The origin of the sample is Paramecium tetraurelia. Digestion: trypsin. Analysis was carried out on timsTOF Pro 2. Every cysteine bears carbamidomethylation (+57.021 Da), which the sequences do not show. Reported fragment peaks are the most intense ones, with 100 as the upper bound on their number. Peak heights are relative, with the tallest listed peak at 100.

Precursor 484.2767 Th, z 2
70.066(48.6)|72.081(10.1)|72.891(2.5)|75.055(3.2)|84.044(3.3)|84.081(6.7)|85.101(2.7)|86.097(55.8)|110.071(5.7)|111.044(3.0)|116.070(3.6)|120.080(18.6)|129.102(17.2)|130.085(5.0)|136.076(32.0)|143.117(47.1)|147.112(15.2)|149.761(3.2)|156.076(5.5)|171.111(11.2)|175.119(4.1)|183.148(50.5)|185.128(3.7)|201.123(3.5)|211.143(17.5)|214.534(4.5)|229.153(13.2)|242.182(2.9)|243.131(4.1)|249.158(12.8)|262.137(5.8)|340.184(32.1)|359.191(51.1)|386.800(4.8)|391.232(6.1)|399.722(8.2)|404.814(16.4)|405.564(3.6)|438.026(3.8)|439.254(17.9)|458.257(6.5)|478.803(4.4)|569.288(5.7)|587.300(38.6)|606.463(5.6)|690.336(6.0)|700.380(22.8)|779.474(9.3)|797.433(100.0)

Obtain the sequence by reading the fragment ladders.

The uncharged mass of the precursor at m/z 484.2767 (2+) is 966.539 Da.

y series read C-terminus first; origin at water plus a proton (19.018):
y1 147.112: +128.094 = K
y2 262.137: +115.025 = D
y3 359.191: +97.054 = P
y4 458.257: +99.066 = V
y5 587.300: +129.043 = E
y6 700.380: +113.080 = L/I
y7 797.433: +97.053 = P
MH+ exceeds the last y ion by 170.11, corresponding to a gap that may be A + V, or G + L/I (this step gives no order)

Putting the steps together: [gap 170.11]PLEVPDK. This is not a full sequence. Any L could be I.

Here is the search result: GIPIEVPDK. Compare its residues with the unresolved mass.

GI accounts for the 170.11 gap (calc. 170.106).
Calculated mass 966.539 Da; observed 966.539 Da.

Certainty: 99%
Annotated peaks: 147.112 [y1] | 262.137 [y2] | 359.191 [y3] | 458.257 [y4] | 587.300 [y5] | 700.380 [y6] | 797.433 [y7] | 171.111 [b2] | 129.102 [y1-H2O] | 130.085 [y1-NH3] | 569.288 [y5-H2O] | 143.117 [a2] | 183.148 [int IP-CO] | 211.143 [int IP] | 243.131 [int IE] | 340.184 [int PIE] | 439.254 [int PIEV] | 70.066 [immonium P] | 72.081 [immonium V] | 84.044 [immonium E-H2O] | 84.081 [immonium K-NH3] | 86.097 [immonium L/I]